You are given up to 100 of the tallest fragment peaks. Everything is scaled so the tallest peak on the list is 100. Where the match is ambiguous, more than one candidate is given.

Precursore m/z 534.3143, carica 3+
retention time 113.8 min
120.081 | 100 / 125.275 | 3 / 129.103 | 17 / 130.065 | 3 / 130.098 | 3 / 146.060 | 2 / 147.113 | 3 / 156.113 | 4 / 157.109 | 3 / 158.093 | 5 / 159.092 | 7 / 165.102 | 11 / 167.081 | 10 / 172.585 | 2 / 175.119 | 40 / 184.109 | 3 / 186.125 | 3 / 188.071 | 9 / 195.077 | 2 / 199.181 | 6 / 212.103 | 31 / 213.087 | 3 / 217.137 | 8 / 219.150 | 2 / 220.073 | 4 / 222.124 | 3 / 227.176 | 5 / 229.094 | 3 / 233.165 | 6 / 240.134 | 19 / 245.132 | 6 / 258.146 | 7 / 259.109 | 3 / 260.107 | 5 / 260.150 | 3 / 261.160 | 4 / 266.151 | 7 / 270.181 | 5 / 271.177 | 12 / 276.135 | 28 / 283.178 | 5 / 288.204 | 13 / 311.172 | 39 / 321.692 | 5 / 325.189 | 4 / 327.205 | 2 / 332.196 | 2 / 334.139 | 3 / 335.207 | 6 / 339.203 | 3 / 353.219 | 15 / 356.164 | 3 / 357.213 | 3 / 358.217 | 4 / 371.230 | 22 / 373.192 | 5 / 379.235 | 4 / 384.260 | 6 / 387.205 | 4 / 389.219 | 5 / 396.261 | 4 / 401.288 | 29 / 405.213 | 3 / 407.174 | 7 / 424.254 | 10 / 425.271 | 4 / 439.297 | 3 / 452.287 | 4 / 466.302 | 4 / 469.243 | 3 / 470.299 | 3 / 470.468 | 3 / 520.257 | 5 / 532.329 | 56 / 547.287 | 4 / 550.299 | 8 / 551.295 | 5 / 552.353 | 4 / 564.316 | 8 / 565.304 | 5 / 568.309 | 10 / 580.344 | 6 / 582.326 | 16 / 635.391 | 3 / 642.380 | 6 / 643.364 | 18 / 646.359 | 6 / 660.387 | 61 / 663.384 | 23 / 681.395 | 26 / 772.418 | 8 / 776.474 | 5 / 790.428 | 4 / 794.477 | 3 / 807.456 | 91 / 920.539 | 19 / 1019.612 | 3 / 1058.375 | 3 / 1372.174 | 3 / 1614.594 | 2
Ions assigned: 120.081: imm. F; 157.109: y1-H2O; 158.093: y1-NH3; 175.119: y1; 184.109: internal PN-CO; 199.181: internal LL-CO; 212.103: internal PN; 217.137: internal ML-CO; 227.176: internal LL; 233.165: internal LF-CO; 240.134: b2-H2O; 245.132: internal ML; 258.146: b2; 260.107: internal QM; 261.160: internal LF; 271.177: y2-NH3; 276.135: internal FQ; 288.204: y2; 311.172: internal PNV; 325.189: internal IPN; 327.205: internal NVL; 332.196: b6-H2O^2; 353.219: b3-H2O; 358.217: internal MLL; 371.230: b3; 373.192: internal QML; 384.260: y3-NH3; 389.219: internal LFQ; 401.288: y3; 407.174: internal FQM; 424.254: internal IPNV; 520.257: internal LFQM; 532.329: y4; 564.316: b5-H2O; 565.304: b5-NH3; 582.326: b5; 643.364: y5-NH3; 660.387: y5; 663.384: b6-H2O; 681.395: b6; 776.474: b7-H2O; 790.428: y6-NH3; 794.477: b7; 807.456: y6; 920.539: y7; 1019.612: y8
Proposed peptide: EKIPNVLFQMLLR (99%)
Mods: none
Elemental formula: C74H125N19O18S
Error: +2.5 ppm
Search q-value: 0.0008

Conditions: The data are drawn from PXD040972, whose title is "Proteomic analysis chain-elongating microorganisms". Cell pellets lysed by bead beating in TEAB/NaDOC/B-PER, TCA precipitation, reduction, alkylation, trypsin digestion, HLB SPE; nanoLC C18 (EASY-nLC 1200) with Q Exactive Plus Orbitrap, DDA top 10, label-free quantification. The sample: organism: Clostridium kluyveri-dominated enrichment culture; material: cell pellet; medium: mineral medium. The enzyme used for digestion was trypsin. Dissociation method: HCD.